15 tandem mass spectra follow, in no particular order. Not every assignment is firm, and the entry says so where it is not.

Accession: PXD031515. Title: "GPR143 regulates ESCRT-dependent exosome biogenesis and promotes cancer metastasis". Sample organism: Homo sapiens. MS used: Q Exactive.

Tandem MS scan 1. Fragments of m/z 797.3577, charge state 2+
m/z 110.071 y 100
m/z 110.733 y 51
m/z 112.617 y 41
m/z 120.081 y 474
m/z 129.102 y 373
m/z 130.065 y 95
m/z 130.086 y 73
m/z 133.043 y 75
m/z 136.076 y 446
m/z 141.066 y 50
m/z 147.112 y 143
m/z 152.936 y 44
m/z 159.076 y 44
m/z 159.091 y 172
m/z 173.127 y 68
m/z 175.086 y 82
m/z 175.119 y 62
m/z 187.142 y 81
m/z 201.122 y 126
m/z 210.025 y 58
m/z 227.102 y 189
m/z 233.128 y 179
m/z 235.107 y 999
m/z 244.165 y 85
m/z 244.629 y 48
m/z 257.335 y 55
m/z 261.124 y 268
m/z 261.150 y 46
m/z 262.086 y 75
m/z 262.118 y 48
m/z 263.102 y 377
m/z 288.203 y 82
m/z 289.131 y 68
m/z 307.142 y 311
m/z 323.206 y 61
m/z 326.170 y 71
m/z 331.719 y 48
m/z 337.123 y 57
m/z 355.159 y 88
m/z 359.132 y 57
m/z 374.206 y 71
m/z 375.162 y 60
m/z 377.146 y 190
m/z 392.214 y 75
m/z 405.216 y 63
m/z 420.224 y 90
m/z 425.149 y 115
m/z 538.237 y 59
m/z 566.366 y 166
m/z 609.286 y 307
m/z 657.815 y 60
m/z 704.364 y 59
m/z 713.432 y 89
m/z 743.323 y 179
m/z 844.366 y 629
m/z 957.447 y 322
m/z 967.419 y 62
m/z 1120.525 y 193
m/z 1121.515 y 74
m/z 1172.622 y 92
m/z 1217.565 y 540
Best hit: DFNPYITC[Carbamidomethyl]YIC[Carbamidomethyl]K, high, 99%
Matched intensity: 73%
From protein: Polycomb group RING finger protein 5 (PCGF5, Q86SE9)
Neutral mass: 1592.701 Da
Peak annotations: imm F 120.08; y1-H2O 129.10; y1-NH3 130.09; imm C(cam) 133.04; imm Y 136.08; y1 147.11; internal PY-CO 233.13; a2 235.11; internal PY 261.12; internal TC[Carbamidomethyl] 262.09; internal FN 262.12; b2 263.10; y2-H2O 289.13; y2 307.14; b3-H2O 359.13; internal PYI 374.21; internal NPY 375.16; b3 377.15; y3 420.22; internal TC[Carbamidomethyl]Y 425.15; internal YITC[Carbamidomethyl] 538.24; y9++ 609.29; y5 743.32; y6 844.37; y7 957.45; y8 1120.53; y8 isotope 1121.52; y9 1217.57

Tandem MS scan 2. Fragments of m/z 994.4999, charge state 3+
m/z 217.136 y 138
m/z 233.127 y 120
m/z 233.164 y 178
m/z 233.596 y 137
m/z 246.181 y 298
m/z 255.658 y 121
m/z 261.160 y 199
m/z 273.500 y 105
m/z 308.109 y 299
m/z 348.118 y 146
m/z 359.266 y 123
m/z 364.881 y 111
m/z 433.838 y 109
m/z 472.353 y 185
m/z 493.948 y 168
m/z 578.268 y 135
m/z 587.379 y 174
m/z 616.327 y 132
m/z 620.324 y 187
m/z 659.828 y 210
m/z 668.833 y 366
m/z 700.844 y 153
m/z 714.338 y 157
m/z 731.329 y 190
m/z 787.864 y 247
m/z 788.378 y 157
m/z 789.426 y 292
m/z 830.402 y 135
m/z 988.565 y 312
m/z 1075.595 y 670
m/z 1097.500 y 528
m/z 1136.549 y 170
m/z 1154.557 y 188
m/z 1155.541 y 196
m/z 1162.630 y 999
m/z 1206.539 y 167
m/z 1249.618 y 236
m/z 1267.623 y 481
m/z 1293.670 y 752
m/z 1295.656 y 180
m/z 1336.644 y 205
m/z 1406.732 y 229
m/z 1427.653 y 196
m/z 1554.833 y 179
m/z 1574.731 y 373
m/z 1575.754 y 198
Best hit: IQEHPAIYDSIC[Carbamidomethyl]FIMSSSTNVDLLVK isolated at M+1, high, 99%
Matched intensity: 65%
From protein: Protein SAAL1 (SAAL1, Q96ER3)
Neutral mass: 2980.478 Da (M+1 peak)
Peak annotations: internal FI-CO 233.16; y2 246.18; internal FI 261.16; internal C[Carbamidomethyl]F 308.11; y3 359.27; y4 472.35; y5 587.38; b12++ 714.34; b13++ 787.86; b13++ isotope 788.38; b7 789.43; y9 988.57; y10 1075.60; b10-H2O 1136.55; b10 1154.56; b10 isotope 1155.54; y11 1162.63; b11-H2O 1249.62; b11 1267.62; y12 1293.67; y13 1406.73; b12 1427.65; b13 1574.73; b13 isotope 1575.75

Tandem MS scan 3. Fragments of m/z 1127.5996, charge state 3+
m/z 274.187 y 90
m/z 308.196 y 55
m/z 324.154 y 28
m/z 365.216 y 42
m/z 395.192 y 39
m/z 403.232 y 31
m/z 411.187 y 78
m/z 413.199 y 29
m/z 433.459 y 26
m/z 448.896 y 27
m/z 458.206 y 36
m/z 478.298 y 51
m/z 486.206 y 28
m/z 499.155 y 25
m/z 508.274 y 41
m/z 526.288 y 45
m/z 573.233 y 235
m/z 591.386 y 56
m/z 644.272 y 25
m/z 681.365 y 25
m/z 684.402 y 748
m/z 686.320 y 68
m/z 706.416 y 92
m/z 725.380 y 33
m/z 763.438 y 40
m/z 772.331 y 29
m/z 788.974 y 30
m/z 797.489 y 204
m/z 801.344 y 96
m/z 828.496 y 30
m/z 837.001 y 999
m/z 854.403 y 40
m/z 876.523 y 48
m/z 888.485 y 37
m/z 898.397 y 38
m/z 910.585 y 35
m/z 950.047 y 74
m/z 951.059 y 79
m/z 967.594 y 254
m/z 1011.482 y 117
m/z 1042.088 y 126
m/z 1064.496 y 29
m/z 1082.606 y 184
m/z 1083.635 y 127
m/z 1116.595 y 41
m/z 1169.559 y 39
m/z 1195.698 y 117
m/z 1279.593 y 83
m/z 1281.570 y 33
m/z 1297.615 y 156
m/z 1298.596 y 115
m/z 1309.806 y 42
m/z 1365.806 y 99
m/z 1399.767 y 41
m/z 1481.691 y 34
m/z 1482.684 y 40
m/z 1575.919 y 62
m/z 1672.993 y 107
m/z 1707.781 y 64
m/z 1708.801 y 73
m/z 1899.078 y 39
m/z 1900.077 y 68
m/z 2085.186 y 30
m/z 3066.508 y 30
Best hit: LDPSLC[Carbamidomethyl]DPLASQPSPEPPLGLLDGLIPLAEVR isolated at M+1, high, 99%
Matched intensity: 83%
From protein: Protein Shroom1 (SHROOM1, Q2M3G4)
Neutral mass: 3379.777 Da (M+1 peak)
Peak annotations: y2 274.19; internal PPL 308.20; internal PEP 324.15; internal PPLG 365.22; b4-H2O 395.19; y3 403.23; internal PSPE 411.19; b4 413.20; internal PSLC[Carbamidomethyl] 458.21; internal PPLGL 478.30; internal LC[Carbamidomethyl]DP 486.21; b5-H2O 508.27; b5 526.29; internal PSLC[Carbamidomethyl]D 573.23; internal PPLGLL 591.39; y6 684.40; b6 686.32; y7 797.49; b7 801.34; y16-NH3++ 828.50; y16++ 837.00; b8 898.40; y8 910.59; y18++ 950.05; y9 967.59; b9 1011.48; y20++ 1042.09; b10-H2O 1064.50; y10 1082.61; b11 1169.56; y11 1195.70; b12-H2O 1279.59; b12 1297.62; y13 1365.81; b14 1481.69; b14 isotope 1482.68; y15 1575.92; y16 1672.99; b16 1707.78; b16 isotope 1708.80; y18 1899.08; y18 isotope 1900.08

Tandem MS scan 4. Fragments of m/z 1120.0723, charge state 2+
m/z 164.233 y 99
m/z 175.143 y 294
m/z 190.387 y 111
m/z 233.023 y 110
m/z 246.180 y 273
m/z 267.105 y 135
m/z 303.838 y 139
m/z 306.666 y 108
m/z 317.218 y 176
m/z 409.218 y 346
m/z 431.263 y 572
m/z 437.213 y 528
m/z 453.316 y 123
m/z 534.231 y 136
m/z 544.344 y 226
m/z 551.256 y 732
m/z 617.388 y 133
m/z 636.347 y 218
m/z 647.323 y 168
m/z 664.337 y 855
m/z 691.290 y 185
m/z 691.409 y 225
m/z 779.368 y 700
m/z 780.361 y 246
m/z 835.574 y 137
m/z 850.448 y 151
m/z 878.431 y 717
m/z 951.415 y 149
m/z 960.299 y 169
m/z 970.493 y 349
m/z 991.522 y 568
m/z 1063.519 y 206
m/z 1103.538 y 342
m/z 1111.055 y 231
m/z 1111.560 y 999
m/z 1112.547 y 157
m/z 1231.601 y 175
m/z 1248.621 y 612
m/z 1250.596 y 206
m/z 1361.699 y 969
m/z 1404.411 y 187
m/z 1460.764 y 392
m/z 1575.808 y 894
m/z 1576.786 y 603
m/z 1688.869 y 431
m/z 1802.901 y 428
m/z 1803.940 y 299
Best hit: no peptide assigned
Neutral mass: 2238.130 Da

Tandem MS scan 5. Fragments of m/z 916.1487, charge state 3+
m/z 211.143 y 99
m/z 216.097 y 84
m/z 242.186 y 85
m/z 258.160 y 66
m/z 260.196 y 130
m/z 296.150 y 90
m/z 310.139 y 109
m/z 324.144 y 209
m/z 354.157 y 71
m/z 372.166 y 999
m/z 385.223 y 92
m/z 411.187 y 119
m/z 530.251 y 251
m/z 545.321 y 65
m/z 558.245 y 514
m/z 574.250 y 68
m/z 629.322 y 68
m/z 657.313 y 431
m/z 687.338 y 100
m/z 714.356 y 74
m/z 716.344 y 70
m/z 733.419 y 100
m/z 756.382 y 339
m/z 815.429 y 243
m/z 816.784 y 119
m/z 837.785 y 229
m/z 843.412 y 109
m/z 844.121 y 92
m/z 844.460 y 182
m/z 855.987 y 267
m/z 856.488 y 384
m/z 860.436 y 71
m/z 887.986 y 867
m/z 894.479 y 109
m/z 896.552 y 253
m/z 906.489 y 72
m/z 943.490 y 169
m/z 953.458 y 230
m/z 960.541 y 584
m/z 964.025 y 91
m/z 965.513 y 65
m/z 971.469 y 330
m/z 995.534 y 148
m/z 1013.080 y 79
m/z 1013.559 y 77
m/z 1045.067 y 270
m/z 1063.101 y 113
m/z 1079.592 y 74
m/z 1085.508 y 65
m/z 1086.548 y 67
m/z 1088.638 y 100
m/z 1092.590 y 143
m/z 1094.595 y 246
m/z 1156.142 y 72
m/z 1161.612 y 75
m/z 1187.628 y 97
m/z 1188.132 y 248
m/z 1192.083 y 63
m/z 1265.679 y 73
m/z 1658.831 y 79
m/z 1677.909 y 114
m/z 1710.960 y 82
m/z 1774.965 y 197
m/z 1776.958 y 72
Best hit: YAHWVVSQPPDTYLKPLM[Oxidation]TELLK isolated at M+1, high, 99%
Matched intensity: 82%
From protein: Transportin-1 (TNPO1, Q92973)
Neutral mass: 2745.424 Da (M+1 peak)
Peak annotations: internal PL 211.14; internal SQ 216.10; y2-H2O 242.19; y2 260.20; internal HW-CO 296.15; internal PPD 310.14; internal HW 324.14; b3-H2O 354.16; b3 372.17; internal WVV 385.22; internal PPDT 411.19; a4 530.25; b4 558.25; internal PPDTY 574.25; a5 629.32; b5 657.31; internal PPDTYL 687.34; y12++ 733.42; b6 756.38; a7 815.43; y21+++ 837.79; b7 843.41; y15-CH4SO++ 855.99; y15-CH4SO++ isotope 856.49; y15++ 887.99; precursor-CH4SO+++ 894.48; y8-CH4SO 896.55; a8 943.49; b8-H2O 953.46; y8 960.54; b8 971.47; y17++ 995.53; y18++ 1045.07; y9 1088.64; y19++ 1094.60; y20++ 1187.63; y20++ isotope 1188.13; y14 1677.91; y15-CH4SO 1710.96; y15 1774.97

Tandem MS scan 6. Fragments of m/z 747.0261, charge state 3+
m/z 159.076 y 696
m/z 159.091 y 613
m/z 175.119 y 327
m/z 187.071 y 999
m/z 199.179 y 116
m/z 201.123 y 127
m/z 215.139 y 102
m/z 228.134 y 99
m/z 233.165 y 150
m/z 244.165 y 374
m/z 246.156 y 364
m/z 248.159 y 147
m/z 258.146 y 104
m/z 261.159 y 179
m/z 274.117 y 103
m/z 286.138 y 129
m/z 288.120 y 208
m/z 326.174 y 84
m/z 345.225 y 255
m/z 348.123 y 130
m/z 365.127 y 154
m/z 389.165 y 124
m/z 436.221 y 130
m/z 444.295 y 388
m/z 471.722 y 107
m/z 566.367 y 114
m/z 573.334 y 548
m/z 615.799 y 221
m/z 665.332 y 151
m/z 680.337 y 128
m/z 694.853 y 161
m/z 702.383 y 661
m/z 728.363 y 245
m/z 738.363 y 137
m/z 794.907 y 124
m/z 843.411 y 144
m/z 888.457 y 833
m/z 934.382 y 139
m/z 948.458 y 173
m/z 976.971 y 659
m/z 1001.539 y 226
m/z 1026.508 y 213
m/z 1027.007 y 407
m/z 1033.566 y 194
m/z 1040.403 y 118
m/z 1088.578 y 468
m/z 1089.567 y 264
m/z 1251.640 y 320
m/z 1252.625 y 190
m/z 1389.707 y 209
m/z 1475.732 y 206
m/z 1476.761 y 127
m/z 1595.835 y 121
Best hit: GEVGC[Carbamidomethyl]FLSHYSIWEEVVAR isolated at M+1, high, 99%
Matched intensity: 74%
From protein: Inactive glycosyltransferase 25 family member 3 (CERCAM, Q5T4B2)
Neutral mass: 2238.056 Da (M+1 peak)
Peak annotations: a2 159.08; imm W 159.09; y1 175.12; b2 187.07; internal LS 201.12; internal FL-CO 233.17; y2 246.16; a3 258.15; internal FL 261.16; b3 286.14; y3 345.23; internal GC[Carbamidomethyl]F 365.13; y7-NH3++ 436.22; y4 444.30; y5 573.33; y11++ 694.85; y6 702.38; y12++ 738.36; y13++ 794.91; y7 888.46; y15++ 948.46; y16++ 976.97; y8 1001.54; y17++ 1026.51; y17++ isotope 1027.01; y9 1088.58; y9 isotope 1089.57; y10 1251.64; y10 isotope 1252.63; y12 1475.73

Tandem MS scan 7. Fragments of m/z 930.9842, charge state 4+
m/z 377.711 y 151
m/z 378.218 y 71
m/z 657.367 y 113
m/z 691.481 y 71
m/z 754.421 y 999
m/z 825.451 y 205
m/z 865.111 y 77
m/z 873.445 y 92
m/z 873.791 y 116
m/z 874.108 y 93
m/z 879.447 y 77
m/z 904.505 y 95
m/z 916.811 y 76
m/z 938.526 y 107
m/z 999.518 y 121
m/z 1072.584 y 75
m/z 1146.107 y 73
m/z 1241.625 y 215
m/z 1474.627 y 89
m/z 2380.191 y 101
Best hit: no confident match
Neutral mass: 3719.908 Da

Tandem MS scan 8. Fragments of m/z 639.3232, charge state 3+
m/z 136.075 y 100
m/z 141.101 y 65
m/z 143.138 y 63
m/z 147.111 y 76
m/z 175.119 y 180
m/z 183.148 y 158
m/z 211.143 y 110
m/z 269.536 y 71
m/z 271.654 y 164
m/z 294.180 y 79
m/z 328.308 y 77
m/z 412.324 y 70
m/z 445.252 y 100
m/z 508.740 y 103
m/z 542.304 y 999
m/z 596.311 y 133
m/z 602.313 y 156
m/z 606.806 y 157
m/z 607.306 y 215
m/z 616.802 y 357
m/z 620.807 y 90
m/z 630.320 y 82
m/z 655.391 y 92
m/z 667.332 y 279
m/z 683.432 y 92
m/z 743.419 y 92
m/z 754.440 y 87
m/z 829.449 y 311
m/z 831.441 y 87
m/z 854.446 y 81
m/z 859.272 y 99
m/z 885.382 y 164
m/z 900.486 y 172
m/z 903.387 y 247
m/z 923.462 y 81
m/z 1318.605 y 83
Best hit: not identified
Neutral mass: 1914.948 Da

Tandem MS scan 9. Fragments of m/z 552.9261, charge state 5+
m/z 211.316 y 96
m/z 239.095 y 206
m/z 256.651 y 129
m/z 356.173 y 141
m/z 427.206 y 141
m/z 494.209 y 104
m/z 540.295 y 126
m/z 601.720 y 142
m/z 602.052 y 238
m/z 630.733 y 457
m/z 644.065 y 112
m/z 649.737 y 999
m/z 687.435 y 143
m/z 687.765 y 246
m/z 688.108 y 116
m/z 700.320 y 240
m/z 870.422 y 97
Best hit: no reliable match
Neutral mass: 2759.594 Da

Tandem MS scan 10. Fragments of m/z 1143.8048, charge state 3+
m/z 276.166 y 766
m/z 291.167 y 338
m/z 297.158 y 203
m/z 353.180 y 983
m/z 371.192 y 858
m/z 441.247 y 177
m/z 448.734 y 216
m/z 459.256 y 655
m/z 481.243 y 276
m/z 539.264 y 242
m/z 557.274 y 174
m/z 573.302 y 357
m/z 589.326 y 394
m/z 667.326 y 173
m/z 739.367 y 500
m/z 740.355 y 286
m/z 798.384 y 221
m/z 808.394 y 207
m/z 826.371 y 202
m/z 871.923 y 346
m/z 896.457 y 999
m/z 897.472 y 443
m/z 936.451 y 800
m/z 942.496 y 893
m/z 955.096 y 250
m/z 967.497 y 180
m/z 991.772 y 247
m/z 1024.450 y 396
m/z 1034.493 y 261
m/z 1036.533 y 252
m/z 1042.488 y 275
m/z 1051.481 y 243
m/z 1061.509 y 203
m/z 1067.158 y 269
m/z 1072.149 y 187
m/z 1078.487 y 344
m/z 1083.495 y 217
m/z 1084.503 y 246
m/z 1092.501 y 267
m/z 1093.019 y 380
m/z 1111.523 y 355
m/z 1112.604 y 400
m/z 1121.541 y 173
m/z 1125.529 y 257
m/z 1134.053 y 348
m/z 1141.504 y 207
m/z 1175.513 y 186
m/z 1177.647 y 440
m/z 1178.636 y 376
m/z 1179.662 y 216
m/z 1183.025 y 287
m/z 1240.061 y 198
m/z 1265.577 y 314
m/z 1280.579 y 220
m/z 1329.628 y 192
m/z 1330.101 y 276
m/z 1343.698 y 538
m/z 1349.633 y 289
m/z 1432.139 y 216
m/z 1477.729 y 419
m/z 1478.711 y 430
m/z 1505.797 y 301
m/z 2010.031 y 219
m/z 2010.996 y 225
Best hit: unidentified
Neutral mass: 3428.393 Da

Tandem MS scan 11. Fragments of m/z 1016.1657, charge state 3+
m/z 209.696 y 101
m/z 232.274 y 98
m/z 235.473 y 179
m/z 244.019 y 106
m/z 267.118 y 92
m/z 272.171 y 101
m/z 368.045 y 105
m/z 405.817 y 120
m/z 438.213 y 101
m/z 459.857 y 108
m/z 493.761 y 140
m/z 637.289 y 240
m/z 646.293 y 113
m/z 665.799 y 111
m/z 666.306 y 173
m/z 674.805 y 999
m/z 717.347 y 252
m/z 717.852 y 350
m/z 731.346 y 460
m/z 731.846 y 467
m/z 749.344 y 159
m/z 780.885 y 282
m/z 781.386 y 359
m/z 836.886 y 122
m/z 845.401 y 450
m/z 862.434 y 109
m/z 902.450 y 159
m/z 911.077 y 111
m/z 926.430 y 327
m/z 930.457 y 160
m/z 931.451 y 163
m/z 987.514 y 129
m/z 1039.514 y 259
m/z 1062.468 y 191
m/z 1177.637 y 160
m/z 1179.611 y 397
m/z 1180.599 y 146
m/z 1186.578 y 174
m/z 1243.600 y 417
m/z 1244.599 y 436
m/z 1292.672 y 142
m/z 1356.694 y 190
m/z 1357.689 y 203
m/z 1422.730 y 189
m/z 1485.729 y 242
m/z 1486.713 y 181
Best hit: NSVHSWDHVTQGLVELGFILM[Oxidation]DSYGPK isolated at M+1, high, 99%
Matched intensity: 74%
From protein: Fanconi anemia group I protein (FANCI, Q9NVI1)
Neutral mass: 3045.475 Da (M+1 peak)
Peak annotations: b4 438.21; b11-H2O++ 637.29; b11++ 646.29; b12-H2O++ 665.80; y6 666.31; b12++ 674.81; b13++ 731.35; b13++ isotope 731.85; y7-CH4SO 749.34; b14++ 780.89; b14++ isotope 781.39; b15-NH3++ 836.89; b15++ 845.40; y8-CH4SO 862.43; y8 926.43; b17++ 930.46; y9 1039.51; b9 1062.47; y11-CH4SO 1179.61; y11-CH4SO isotope 1180.60; y10 1186.58; y11 1243.60; y11 isotope 1244.60; y12-CH4SO 1292.67; y12 1356.69; y12 isotope 1357.69; y13 1485.73; y13 isotope 1486.71

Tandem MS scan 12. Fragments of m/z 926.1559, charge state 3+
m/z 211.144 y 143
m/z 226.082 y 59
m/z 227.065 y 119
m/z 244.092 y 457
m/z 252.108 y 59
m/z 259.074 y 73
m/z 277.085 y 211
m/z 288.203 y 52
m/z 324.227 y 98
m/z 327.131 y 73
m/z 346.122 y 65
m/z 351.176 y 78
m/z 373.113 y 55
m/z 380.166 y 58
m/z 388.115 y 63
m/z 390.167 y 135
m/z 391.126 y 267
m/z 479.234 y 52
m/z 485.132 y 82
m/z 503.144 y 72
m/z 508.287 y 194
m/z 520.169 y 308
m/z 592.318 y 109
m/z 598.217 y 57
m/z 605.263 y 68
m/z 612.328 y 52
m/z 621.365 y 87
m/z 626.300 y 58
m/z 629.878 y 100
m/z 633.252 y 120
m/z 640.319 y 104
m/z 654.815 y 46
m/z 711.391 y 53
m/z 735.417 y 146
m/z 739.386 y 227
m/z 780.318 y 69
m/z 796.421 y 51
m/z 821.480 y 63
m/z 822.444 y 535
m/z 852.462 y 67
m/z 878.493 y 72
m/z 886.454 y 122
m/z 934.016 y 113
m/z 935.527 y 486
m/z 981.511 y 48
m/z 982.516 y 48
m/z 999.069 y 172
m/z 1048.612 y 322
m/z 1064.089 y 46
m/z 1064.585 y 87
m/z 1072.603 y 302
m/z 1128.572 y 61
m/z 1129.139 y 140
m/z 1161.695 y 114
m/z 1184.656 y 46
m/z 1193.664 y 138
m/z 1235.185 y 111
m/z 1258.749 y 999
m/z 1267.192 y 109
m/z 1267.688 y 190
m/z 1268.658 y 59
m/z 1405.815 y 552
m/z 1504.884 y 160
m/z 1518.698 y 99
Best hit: DQM[Oxidation]ELFLQNHVFPLLLSNLGYLR, high, 99%
Matched intensity: 85%
From protein: Importin-8 (IPO8, O15397)
Neutral mass: 2775.446 Da
Peak annotations: internal PL 211.14; b2-H2O 226.08; b2-NH3 227.07; b2 244.09; internal NH 252.11; internal M[Oxidation]E-H2O 259.07; internal M[Oxidation]E 277.09; y2 288.20; internal PLL 324.23; b3-CH4SO 327.13; internal NHV 351.18; b3-H2O 373.11; internal QNH 380.17; internal M[Oxidation]EL 390.17; b3 391.13; internal QNHV 479.23; b4-NH3 503.14; y4 508.29; b4 520.17; a5 605.26; y5 621.37; y11++ 629.88; b5 633.25; y6 735.42; b6 780.32; y14++ 821.48; y7 822.44; y15++ 878.49; y16-NH3++ 934.02; y8 935.53; y17++ 999.07; y9 1048.61; y18-NH3++ 1064.09; y18-NH3++ isotope 1064.59; y18++ 1072.60; y19++ 1129.14; y10 1161.70; y20-H2O++ 1184.66; y20++ 1193.66; y21-CH4SO++ 1235.19; y11 1258.75; y21++ 1267.19; y21++ isotope 1267.69; y12 1405.82; y13 1504.88; b12 1518.70

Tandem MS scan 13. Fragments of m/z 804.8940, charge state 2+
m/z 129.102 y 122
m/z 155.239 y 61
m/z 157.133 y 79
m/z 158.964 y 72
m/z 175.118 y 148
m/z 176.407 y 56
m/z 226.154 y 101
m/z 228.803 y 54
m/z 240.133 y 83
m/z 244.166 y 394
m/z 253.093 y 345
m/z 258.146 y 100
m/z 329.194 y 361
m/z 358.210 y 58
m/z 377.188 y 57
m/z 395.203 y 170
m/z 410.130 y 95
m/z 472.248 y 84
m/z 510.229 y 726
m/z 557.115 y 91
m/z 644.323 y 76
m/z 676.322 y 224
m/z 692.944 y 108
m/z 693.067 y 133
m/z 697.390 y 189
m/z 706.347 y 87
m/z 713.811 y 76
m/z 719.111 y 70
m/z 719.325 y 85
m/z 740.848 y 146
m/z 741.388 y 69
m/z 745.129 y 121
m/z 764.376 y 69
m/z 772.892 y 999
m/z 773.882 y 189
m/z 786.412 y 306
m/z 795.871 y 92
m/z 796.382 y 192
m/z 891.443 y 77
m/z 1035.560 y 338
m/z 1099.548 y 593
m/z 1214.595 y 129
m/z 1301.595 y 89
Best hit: KEHDPVGQM[Oxidation]VNNPK, high, 99%
Matched intensity: 67%
From protein: Exportin-2 (CSE1L, P55060)
Neutral mass: 1607.773 Da
Peak annotations: y1-H2O 129.10; y2-H2O 226.15; b2-H2O 240.13; y2 244.17; internal HD 253.09; b2 258.15; y3 358.21; b3-H2O 377.19; b3 395.20; y4 472.25; b4 510.23; y12-CH4SO++ 644.32; y12++ 676.32; b6 706.35; y13++ 740.85; precursor-CH4SO++ 772.89; precursor-H2O++ 795.87; precursor-NH3++ 796.38; b8 891.44; y10-CH4SO 1035.56; y10 1099.55; y11 1214.60

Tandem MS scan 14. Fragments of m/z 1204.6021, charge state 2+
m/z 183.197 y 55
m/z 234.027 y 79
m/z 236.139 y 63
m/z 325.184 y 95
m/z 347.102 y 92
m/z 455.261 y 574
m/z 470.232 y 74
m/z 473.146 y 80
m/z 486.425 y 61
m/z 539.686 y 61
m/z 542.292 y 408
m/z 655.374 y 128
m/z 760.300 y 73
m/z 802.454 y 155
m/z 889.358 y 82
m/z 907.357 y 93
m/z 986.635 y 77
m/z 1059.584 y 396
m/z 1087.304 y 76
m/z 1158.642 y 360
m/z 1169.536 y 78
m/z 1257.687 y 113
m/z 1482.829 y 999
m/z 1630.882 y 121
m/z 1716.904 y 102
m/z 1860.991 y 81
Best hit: no peptide assigned
Neutral mass: 2407.190 Da

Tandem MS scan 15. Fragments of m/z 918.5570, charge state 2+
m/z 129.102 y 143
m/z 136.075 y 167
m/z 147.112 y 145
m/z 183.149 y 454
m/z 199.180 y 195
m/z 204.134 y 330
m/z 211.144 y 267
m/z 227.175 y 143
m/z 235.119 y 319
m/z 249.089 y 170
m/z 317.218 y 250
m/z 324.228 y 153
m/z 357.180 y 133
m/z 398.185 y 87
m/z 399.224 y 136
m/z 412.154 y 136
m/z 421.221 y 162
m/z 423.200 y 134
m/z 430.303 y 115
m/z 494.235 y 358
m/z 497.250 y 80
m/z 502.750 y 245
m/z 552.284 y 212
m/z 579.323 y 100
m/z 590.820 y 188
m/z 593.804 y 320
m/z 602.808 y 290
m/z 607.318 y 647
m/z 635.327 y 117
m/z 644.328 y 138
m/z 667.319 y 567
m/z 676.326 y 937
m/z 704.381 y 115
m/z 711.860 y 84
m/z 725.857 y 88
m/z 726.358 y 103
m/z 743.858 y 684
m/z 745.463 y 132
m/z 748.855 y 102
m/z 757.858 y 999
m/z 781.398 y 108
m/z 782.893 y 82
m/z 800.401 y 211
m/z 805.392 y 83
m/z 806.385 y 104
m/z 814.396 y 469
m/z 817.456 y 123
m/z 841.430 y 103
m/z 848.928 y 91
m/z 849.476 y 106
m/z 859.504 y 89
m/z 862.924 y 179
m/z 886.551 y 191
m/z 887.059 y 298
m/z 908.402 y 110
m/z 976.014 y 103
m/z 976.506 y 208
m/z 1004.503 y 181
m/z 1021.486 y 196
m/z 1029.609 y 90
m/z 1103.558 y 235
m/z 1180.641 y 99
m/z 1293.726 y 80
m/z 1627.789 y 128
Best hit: unidentified
Neutral mass: 1835.099 Da